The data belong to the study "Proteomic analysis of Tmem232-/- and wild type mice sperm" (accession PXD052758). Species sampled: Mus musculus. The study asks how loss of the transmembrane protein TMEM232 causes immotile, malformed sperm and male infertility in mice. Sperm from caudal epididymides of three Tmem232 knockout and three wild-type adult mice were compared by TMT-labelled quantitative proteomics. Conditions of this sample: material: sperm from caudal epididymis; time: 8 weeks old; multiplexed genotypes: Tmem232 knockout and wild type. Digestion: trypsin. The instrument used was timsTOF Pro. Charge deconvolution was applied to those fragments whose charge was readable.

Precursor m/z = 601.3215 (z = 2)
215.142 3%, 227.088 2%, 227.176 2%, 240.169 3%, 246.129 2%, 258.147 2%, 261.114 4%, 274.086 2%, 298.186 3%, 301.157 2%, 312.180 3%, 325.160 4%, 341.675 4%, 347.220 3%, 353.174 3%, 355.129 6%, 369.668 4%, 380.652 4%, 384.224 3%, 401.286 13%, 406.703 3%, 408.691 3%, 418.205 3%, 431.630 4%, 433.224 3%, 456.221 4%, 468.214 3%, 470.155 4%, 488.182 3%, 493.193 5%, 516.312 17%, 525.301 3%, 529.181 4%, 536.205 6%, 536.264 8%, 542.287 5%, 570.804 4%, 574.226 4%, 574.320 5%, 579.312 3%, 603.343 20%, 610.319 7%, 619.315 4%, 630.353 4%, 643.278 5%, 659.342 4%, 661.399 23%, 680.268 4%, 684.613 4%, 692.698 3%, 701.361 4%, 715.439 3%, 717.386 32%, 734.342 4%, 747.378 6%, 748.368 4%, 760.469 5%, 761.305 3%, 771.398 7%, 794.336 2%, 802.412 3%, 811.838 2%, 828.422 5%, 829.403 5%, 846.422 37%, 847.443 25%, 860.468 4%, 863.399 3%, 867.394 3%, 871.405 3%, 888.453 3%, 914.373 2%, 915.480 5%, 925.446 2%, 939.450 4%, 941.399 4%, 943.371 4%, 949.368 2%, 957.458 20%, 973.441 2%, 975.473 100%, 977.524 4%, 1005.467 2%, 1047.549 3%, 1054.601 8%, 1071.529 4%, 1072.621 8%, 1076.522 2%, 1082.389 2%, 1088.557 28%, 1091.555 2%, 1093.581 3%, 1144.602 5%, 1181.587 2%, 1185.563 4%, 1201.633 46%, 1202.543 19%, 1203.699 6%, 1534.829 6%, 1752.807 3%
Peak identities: [(401.286, "y3 +LIR"), (516.312, "y4 +D"), (603.343, "y5 +S"), (717.386, "y6 +N"), (846.422, "y7 +E"), (975.473, "y8 +E"), (1088.557, "y9 +L"), (227.176, "b2 +IL"), (828.422, "y7-H2O"), (829.403, "y7-NH3"), (957.458, "y8-H2O"), (1071.529, "y9-NH3"), (536.264, "y9-NH3++"), (1201.633, "parent")]
Candidates, best first:
#1 ILEENSDLIR - very high
Modified residues: none
Elemental formula: C51H88N14O19
Monoisotopic mass: 1200.6350 Da
Explained intensity: 48%
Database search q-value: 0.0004
Source protein: Elongation factor-like GTPase 1 (Efl1, Q8C0D5)
Residues: 765-774
Residues whose order the peaks leave open: L8-R10